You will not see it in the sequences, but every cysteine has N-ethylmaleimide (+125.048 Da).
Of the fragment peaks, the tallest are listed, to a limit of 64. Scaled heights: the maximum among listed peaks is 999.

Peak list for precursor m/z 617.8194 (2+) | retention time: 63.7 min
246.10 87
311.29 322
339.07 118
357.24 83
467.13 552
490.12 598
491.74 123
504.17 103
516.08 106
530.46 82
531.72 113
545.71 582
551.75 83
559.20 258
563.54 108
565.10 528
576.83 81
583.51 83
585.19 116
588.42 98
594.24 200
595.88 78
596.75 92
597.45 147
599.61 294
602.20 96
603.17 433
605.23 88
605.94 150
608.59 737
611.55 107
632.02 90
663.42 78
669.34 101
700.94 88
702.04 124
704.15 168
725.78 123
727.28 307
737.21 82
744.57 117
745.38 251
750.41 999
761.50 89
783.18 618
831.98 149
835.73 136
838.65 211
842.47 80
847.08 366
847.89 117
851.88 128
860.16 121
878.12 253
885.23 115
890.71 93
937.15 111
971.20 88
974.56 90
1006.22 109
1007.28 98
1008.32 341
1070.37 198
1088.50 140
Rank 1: EGGLQFIDEVK
Confidence: 99%
Molecular formula: C55H87N13O19
Monoisotopic mass: 1233.6241 Da
Mass error: +0.1 ppm
Intensity explained: 35%
Precursor neutral mass: 1233.624 Da
Order not fixed by the main ion series: E1-Q5, D8-E9
Marked peaks: {"y2": 246.10, "b4-H2O": 339.07, "b4 or y3-H2O": 357.24, "b5-H2O": 467.13, "y4": 490.12, "y5": 603.17, "prec-H2O^2": 608.59, "b7-H2O": 727.28, "b7": 745.38, "y6": 750.41, "b10-H2O": 1070.37, "b10": 1088.50}

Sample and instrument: Proteolysis: trypsin. Spectra were recorded on Orbitrap Fusion Lumos using CID fragmentation. Expect fragment mass errors of up to 0.5 m/z.